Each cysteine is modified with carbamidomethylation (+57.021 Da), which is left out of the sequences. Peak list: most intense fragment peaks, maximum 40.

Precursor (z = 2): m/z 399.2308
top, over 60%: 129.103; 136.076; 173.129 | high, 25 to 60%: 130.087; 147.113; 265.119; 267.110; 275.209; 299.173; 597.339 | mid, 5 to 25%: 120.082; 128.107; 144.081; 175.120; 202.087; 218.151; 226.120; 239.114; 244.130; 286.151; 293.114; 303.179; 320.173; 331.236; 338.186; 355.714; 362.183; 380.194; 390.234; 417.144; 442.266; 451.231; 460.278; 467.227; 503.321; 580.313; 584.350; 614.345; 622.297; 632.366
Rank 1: SIHEIAK
Reliability: near certain
Mods: none; Chemical formula: C35H60N10O11; Calculated monoisotopic mass: 796.4443 Da; Precursor error: +3.4 ppm; Share of listed intensity explained: 61%
Ion assignments:
y1-H2O 129.103
a2 173.129
y1 147.113
y5^2 299.173
y5 597.339
y1-NH3 130.087
internal HE 267.110
b4 467.227
internal IHE 380.194
internal IHE-H2O 362.183
y4 460.278
internal HEIA 451.231
y2 218.151
y3 331.236
b3 338.186
b3-H2O 320.173
b5 580.313
internal HE-CO 239.114
y6^2 355.714
y4-H2O 442.266

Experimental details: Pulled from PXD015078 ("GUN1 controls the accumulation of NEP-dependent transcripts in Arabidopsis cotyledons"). The sample was prepared from Arabidopsis thaliana. Sample details: strain: Col-0; genotype: wild type; material: seedlings (cotyledons); treatment: none (no lincomycin); time: 6 days after sowing; extract: soluble protein fraction. The proteins were cleaved with trypsin. Data were collected on Q Exactive.